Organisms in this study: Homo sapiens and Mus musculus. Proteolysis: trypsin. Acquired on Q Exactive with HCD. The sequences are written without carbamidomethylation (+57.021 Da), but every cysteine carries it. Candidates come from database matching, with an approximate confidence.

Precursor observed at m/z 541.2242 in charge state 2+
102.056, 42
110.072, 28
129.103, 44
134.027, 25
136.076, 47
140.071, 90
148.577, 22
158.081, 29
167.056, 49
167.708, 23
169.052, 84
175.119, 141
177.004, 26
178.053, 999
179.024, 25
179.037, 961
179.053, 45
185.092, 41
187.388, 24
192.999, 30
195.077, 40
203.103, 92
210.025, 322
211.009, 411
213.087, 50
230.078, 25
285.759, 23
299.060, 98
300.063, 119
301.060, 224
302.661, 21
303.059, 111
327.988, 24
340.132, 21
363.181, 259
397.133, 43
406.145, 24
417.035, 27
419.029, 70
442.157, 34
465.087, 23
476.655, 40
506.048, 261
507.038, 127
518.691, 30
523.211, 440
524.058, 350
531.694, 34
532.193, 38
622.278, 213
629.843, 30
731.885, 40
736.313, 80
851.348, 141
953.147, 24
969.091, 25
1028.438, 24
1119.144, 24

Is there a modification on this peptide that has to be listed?
No, none.

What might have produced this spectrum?
ETDNVCGMR (near certain, 99%)

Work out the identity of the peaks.
523.21,y4
363.18,y3
622.28,y5
851.35,y7
175.12,y1
203.10,a2
736.31,y6
213.09,b2-H2O
102.06,a1
442.16,b4-H2O